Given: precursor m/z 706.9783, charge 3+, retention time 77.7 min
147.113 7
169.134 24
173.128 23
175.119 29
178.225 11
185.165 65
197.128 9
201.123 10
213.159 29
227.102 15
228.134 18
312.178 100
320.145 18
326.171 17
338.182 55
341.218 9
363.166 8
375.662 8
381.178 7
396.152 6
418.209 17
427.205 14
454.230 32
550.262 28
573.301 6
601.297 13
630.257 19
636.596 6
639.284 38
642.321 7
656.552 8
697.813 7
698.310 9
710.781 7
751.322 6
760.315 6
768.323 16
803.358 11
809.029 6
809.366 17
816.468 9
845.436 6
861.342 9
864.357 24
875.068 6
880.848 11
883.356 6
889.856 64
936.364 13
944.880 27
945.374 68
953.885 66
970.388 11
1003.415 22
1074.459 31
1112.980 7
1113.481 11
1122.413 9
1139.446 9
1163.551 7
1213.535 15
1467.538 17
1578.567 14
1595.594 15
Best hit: IVQGSDVLEADSDEPDDHR and a sodium ion in place of a proton (+21.982 Da), position not fixed by the fragments (0.90)
Protein's organism: Mus musculus
Neutral mass: 2117.913 Da
Assignments:
m/z 175.12: y1
m/z 312.18: y2
m/z 427.21: y3
m/z 639.28: y5
m/z 320.15: y5 2+
m/z 768.32: y6
m/z 883.36: y7
m/z 970.39: y8
m/z 710.78: y12 2+
m/z 760.32: y13 2+
m/z 861.34: y15 2+
m/z 889.86: y16 2+
m/z 953.89: y17 2+
m/z 1003.42: y18 2+
m/z 213.16: b2
m/z 341.22: b3
m/z 375.66: y6-H2O 2+
m/z 880.85: y16-H2O 2+
m/z 944.88: y17-H2O 2+
m/z 945.37: y17-NH3 2+
m/z 185.17: a2
m/z 227.10: int. EP
m/z 228.13: int. VQ

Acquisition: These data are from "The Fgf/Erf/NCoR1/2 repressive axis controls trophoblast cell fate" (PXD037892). Sample origin: Mus musculus. Experimental condition: strain: TSGFP trophoblast stem cell line; material: trophoblast stem cells; genotype: Tbl1x-3xFlag overexpression; treatment: PD0325901; dose: 3 µM; extract: anti-FLAG co-immunoprecipitation of nuclear extract, on-bead digest; method: Orbitrap Fusion Lumos. Protease: trypsin. MS/MS fragmentation: HCD.